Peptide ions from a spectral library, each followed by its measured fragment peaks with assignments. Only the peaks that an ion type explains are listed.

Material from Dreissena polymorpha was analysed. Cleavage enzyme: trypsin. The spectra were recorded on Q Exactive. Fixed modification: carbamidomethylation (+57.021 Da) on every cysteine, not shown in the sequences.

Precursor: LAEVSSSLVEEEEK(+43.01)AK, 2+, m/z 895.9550
129.102,0.257 <y1-H2O>
147.113,0.124 <y1>
157.134,0.379 <a2>
185.128,1.000 <b2>
201.087,0.261 <AE internal>
201.122,0.227 <y2-NH3>
218.150,0.149 <y2>
229.119,0.133 <EV internal>
300.155,0.131 <AEV internal>
314.170,0.886 <b3>
385.243,0.140 <a4>
389.250,0.139 <y3>
413.238,0.107 <b4>
518.292,0.093 <y4>
776.373,0.093 <y6>
888.397,0.109 <y7-NH3>
905.427,0.269 <y7>
987.454,0.209 <y8-NH3>
1004.491,0.245 <y8>
1100.537,0.118 <y9-NH3>
1187.581,0.114 <y10-NH3>
1204.594,0.130 <y10>
1274.606,0.117 <y11-NH3>
1291.638,0.095 <y11>
1361.636,0.209 <y12-NH3>
1378.662,0.251 <y12>
Conf.: 0.90